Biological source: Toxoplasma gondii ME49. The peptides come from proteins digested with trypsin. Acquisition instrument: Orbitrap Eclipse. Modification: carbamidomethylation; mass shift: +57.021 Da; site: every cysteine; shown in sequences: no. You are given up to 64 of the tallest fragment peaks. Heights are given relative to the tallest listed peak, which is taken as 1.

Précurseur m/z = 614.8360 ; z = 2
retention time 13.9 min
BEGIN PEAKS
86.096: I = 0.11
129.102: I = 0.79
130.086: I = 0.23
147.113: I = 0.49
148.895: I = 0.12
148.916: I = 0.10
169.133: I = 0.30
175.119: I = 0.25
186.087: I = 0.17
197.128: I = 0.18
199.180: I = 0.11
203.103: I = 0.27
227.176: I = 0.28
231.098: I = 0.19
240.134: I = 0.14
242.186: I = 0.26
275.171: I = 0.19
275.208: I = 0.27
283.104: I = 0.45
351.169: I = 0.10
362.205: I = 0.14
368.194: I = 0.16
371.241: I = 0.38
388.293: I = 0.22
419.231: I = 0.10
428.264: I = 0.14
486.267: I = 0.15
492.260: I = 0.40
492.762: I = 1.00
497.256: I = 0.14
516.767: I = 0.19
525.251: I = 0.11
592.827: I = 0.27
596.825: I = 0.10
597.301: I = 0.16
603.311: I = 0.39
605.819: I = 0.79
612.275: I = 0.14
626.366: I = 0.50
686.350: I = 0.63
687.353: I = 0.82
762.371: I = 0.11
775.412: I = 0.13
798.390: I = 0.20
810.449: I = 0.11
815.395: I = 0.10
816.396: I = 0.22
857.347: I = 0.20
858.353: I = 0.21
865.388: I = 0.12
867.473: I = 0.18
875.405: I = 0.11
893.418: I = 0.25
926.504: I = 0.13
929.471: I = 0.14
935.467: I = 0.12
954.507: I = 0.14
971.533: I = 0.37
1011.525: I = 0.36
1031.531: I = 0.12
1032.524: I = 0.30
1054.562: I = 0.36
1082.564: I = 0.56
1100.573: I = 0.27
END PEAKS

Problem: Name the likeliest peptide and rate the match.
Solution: RLGTPTPSGSGAK
Estimated confidence: 98%
Runners-up: none close

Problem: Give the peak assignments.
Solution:
- 129.102: y1-H2O
- 686.350: y8-H2O
- 1082.564: b12
- 626.366: b6
- 147.113: y1
- 603.311: y7
- 1054.562: y12-H2O
- 1011.525: b11
- 130.086: y1-NH3
- 275.171: y3
- 867.473: b9
- 954.507: b10
- 497.256: b11-H2O++
- 362.205: y4
- 428.264: b4
- 926.504: a10
- 810.449: b8
- 86.096: L/I immonium
- 419.231: y5

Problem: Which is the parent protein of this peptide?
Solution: Tetratricopeptide repeat-containing protein (TGME49_255340, A0A125YQ18), residues 301 to 313.

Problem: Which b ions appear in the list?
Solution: b4, b6, b8, b9, b10, b11 and b12.